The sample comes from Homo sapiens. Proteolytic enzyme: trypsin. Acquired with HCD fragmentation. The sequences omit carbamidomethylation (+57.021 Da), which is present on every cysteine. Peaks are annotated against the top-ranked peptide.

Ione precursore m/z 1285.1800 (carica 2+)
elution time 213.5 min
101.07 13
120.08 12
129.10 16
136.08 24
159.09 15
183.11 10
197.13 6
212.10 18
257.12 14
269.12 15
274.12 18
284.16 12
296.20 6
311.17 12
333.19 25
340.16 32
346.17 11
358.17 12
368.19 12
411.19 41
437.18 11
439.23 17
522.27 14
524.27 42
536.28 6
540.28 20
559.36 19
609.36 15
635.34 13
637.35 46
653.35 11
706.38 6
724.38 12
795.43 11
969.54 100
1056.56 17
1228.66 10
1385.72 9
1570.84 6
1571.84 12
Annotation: {"101.07": "a2", "129.10": "y1-H2O", "159.09": "Imm-W", "257.12": "b3", "333.19": "y2", "340.16": "b4-H2O", "358.17": "b4", "411.19": "int(PPTD)", "439.23": "b5-H2O", "524.27": "int(PPTDL)", "540.28": "b6-H2O", "559.36": "y4", "637.35": "int(PPTDLI)", "653.35": "b7-H2O", "969.54": "y8", "1056.56": "y9", "1228.66": "y11"}
Peptide: AGQTVTIWAANAGVTASPPTDLIWK picked at isotope +1 0.90
Matched intensity: 62% | Cleavages seen: 7 of 24 | Source protein: Lamin-B1 (LMNB1, P20700) | Species: Homo sapiens | Precursor neutral mass: 2568.345 Da (M+1 peak)